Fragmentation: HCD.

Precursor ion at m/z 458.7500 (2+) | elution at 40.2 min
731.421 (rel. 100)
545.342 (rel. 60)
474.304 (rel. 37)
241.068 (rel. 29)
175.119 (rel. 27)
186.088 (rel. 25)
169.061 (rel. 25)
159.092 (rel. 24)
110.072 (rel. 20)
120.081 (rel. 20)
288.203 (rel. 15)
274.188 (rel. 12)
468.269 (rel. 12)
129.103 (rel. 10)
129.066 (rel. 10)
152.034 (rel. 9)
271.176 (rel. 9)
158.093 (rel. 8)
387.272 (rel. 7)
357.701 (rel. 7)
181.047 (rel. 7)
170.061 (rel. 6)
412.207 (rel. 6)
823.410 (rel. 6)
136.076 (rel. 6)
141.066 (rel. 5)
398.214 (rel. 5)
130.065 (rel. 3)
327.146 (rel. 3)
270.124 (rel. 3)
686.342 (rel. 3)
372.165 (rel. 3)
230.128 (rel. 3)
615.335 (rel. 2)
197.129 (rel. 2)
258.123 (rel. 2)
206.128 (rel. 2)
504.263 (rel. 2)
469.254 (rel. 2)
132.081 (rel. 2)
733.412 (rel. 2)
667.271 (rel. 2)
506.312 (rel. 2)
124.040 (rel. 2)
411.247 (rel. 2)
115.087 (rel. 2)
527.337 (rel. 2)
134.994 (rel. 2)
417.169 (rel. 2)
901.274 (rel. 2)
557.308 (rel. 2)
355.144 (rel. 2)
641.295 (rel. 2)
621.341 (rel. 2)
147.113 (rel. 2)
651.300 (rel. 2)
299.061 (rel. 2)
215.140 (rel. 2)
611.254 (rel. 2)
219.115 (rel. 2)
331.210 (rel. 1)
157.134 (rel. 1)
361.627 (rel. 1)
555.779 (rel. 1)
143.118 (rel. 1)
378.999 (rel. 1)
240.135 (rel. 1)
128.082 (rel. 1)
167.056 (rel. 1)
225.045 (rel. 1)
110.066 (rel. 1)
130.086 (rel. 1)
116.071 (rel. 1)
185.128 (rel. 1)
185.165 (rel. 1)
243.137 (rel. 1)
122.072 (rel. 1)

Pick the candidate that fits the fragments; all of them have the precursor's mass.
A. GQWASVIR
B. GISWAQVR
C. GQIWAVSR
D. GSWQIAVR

Candidate A: GQWASVIR. Matches among the b and y ions: 8 for A, 2 for B, 3 for C and 2 for D.

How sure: 0.90
Identified fragments:
731.421: y(6)
545.342: y(5)
474.304: y(4)
175.119: y(1)
186.088: b(2)
169.061: b(2)-NH3
159.092: imm(W)
288.203: y(2)
271.176: y(2)-NH3
158.093: a(2)
387.272: y(3)
357.701: y(6)-NH3 2+
372.165: b(3)
230.128: int(WA-CO)
258.123: int(WA)
355.144: b(3)-NH3